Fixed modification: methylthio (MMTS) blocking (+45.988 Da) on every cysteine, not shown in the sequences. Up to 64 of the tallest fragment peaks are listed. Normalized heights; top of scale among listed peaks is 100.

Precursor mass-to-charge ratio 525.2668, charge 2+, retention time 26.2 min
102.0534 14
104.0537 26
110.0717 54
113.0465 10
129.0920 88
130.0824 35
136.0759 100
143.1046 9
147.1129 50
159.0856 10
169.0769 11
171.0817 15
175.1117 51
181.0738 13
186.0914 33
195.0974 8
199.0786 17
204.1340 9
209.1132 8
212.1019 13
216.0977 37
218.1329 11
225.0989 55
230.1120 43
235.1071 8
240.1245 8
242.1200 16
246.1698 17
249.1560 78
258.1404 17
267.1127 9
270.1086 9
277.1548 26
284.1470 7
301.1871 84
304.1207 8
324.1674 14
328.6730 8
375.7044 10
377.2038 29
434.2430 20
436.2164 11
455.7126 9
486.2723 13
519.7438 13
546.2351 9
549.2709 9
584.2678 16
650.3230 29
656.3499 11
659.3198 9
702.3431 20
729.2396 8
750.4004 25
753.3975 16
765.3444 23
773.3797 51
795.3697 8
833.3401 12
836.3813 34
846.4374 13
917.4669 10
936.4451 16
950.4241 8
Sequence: LYASEGQPGK [high, 99%]
Precursor mass error: +0.1 ppm
Explained intensity: 25%
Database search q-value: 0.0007
Source protein: C11orf54 homolog (C11orf54, A0A8V0Y7M7)
Protein's organism: Gallus gallus
Measured neutral mass: 1048.519 Da
Peptide ends: one end was not made by the enzyme
Order not fixed by the main ion series: S4-E5, G6-Q7
Peak identities: 147.1129 [y1] | 204.1340 [y2] | 301.1871 [y3] | 486.2723 [y5] | 702.3431 [y7] | 773.3797 [y8] | 936.4451 [y9] | 277.1548 [b2] | 136.0759 [imm Y]

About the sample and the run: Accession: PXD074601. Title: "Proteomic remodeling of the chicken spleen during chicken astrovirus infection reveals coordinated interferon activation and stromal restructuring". Species sampled: Gallus gallus. Experimental condition: strain: specific-pathogen-free White Leghorn; material: spleen; time: 4 days post-infection. Proteolysis: trypsin. Measurements were performed with Q Exactive as the instrument.